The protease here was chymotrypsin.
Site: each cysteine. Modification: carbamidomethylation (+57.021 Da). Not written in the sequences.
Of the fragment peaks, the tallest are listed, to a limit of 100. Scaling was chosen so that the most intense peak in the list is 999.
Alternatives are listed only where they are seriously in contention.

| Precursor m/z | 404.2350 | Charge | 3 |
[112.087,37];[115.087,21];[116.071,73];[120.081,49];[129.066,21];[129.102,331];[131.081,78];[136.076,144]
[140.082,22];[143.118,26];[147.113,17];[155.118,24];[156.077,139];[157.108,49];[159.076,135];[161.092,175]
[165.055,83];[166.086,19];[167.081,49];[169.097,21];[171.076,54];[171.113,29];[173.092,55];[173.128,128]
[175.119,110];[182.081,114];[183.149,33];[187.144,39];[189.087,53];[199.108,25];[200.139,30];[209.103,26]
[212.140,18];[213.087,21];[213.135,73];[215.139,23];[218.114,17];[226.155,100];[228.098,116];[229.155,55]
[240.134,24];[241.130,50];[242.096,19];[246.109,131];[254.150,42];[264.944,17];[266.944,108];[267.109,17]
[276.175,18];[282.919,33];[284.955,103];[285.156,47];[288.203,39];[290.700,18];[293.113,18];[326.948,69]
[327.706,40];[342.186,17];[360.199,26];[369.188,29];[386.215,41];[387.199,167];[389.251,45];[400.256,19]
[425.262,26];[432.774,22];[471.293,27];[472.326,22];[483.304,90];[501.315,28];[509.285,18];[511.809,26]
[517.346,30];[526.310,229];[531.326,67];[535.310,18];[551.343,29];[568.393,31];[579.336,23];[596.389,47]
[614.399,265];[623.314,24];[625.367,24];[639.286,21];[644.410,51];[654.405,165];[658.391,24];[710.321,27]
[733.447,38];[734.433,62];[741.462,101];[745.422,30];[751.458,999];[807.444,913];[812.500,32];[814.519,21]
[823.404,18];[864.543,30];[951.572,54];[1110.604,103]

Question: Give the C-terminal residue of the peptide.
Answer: Residue: histidine (H).

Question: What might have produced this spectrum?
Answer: TSASLPKTRIH
Assignment confidence: confident
Lower-ranked matches: none

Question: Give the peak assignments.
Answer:
imm R-NH3 112.09
y1 156.08
a2 161.09
b2-H2O 171.08
b2 189.09
y3++ 213.14
internal SAS-H2O 228.10
internal SAS 246.11
y5++ 327.71
y3 425.26
y7++ 432.77
internal PKTR 483.30
y4-NH3 509.29
y9++ 511.81
y4 526.31
internal PKTRI 596.39
y5 654.41
y6-H2O 733.45
y6-NH3 734.43
y6 751.46
y7 864.54
y8 951.57

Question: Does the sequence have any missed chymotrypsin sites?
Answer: None were missed.